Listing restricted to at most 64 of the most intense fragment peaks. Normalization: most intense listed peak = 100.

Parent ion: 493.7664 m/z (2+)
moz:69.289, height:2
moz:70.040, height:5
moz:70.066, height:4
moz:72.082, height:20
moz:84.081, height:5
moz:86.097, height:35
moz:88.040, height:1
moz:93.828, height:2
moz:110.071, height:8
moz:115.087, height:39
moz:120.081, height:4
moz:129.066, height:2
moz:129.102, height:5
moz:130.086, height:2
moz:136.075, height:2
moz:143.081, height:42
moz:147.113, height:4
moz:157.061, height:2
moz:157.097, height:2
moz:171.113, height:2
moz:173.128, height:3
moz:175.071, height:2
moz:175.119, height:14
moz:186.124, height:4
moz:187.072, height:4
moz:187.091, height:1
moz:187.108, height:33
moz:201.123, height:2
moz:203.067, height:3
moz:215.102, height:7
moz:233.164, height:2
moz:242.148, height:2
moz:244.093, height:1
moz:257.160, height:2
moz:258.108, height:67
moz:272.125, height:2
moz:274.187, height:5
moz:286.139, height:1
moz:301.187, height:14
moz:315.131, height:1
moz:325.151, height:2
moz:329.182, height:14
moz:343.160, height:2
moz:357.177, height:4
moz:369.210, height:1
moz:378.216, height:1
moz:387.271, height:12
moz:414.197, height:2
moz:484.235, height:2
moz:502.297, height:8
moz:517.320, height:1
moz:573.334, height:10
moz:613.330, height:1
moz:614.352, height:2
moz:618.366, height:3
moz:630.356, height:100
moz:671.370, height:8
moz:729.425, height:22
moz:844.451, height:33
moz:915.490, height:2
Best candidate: AADVGADIVR (confidence 0.99)
Modified residues: none; Calculated mass: 985.5193 Da; Mass error: -1.0 ppm; Backbone bonds with an ion: 9 of 9; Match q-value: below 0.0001; Protein match: 4-hydroxy-3-methylbut-2-en-1-yl diphosphate synthase (flavodoxin) (ispG, A1B323); Protein positions: 56-65; Precursor neutral mass: 985.518 Da; Residues the ladder does not order: none
Marked peaks: 72.082 = immonium V, 86.097 = immonium L/I, 88.040 = immonium D, 115.087 = a2, 129.066 = int. GA, 129.102 = int. VG-CO, 143.081 = b2, 157.097 = int. VG, 175.119 = y1, 187.072 = int. AD, 187.108 = int. DV-CO, 215.102 = int. DV, 244.093 = int. GAD, 257.160 = y2-NH3, 258.108 = b3, 272.125 = int. DVG, 274.187 = y2, 286.139 = int. ADV, 329.182 = a4, 343.160 = int. ADVG, 357.177 = b4, 387.271 = y3, 414.197 = b5, 502.297 = y4, 573.334 = y5, 613.330 = y6-NH3, 630.356 = y6, 729.425 = y7, 844.451 = y8, 915.490 = y9

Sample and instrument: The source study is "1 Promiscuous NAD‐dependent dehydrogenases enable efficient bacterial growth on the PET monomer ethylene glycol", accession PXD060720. This one is from Paracoccus denitrificans SD1. Experimental condition: material: cells. The protease here was trypsin. For these measurements the instrument was Orbitrap Exploris 480 and fragmentation was done by HCD.